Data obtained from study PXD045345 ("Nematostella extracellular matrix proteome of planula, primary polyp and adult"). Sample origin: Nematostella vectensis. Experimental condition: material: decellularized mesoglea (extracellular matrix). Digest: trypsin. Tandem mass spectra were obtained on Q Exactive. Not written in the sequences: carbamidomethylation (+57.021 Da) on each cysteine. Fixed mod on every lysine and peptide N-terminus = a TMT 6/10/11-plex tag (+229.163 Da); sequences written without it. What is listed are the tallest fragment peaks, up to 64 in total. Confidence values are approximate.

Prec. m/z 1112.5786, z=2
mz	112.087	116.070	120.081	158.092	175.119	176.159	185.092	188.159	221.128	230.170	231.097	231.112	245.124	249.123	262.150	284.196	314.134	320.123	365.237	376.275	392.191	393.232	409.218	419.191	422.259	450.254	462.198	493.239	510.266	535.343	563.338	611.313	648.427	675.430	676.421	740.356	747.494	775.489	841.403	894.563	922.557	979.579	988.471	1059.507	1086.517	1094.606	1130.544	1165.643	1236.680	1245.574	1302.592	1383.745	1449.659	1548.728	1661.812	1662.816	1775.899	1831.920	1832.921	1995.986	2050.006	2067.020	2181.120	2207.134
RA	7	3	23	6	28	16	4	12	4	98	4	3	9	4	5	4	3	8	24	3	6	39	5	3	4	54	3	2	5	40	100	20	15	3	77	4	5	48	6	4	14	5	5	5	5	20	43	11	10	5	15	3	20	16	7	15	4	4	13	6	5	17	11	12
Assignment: YGLIVFGDAAFTETTFSR
Match confidence: 0.99
Formula: C101[13C]4H155N22[15N]O30 | Mass error: +0.5 ppm | Bonds covered: 17 of 17 | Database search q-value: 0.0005 | Source protein: VWFA domain-containing protein (NEMVEDRAFT_v1g207953, A7S7E3) | Residues: 4103-4120 | Organism: Nematostella vectensis | Observed mass: 2223.143 Da
Peak annotations:
* 112.087 = imm R-NH3
* 120.081 = imm F
* 158.092 = y1-NH3
* 175.119 = y1
* 221.128 = FT-CO internal
* 230.170 = whole tag
* 231.097 = TE internal
* 231.112 = FT-H2O internal
* 245.124 = y2-NH3
* 249.123 = FT internal
* 262.150 = y2
* 284.196 = GLI internal
* 320.123 = FGD internal
* 365.237 = a1
* 392.191 = y3-NH3
* 393.232 = b1
* 409.218 = y3
* 419.191 = VFGD internal
* 422.259 = a2
* 450.254 = b2
* 493.239 = y4-NH3
* 510.266 = y4
* 535.343 = a3
* 563.338 = b3
* 611.313 = y5
* 648.427 = a4
* 676.421 = b4
* 740.356 = y6
* 747.494 = a5
* 775.489 = b5
* 841.403 = y7
* 894.563 = a6
* 922.557 = b6
* 979.579 = b7
* 988.471 = y8
* 1059.507 = y9
* 1094.606 = b8
* 1130.544 = y10
* 1165.643 = b9
* 1236.680 = b10
* 1245.574 = y11
* 1302.592 = y12
* 1383.745 = b11
* 1449.659 = y13
* 1548.728 = y14
* 1661.812 = y15
* 1831.920 = y17